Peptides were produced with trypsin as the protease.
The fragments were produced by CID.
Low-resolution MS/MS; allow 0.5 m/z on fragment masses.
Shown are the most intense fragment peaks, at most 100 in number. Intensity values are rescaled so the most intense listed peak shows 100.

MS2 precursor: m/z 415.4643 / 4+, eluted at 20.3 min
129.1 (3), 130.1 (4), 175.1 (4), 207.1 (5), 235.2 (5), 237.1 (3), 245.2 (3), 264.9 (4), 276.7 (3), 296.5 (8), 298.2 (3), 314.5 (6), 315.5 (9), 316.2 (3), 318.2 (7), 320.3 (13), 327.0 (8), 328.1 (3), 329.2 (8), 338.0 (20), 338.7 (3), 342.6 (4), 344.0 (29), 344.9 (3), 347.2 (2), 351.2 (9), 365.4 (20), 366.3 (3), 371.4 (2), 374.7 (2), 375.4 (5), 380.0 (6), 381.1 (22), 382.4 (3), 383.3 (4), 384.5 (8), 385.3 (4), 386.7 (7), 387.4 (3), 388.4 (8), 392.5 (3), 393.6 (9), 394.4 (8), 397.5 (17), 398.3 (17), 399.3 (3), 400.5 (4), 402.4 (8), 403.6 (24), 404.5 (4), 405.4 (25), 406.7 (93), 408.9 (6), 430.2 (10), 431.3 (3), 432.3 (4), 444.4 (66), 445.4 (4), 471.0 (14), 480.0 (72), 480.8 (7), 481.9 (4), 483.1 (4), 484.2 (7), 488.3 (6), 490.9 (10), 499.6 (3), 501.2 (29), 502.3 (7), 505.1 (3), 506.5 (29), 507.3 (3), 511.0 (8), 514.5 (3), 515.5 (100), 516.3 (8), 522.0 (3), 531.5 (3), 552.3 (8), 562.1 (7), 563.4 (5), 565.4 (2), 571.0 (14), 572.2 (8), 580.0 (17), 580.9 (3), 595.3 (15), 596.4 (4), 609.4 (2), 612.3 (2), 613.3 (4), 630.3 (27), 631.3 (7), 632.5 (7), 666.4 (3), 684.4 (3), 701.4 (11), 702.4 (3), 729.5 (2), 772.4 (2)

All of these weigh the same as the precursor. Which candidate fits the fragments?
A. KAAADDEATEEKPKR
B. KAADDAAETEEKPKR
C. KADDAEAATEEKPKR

Select C (KADDAEAATEEKPKR).

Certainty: confident
Peak assignments: y1 = 175.1, y9+++ = 344.0, b7++ = 351.2, b4 = 430.2, b4 13C = 431.3, y7++ = 444.4, y8-H2O++ = 471.0, y8++ = 480.0, b5 = 501.2, b5 13C = 502.3, y9-H2O++ = 506.5, y14+++ = 511.0, y9++ = 515.5, y10++ = 580.0, b6-H2O = 612.3, b6 = 630.3, b6 13C = 631.3, b7 = 701.4, b7 13C = 702.4, b8 = 772.4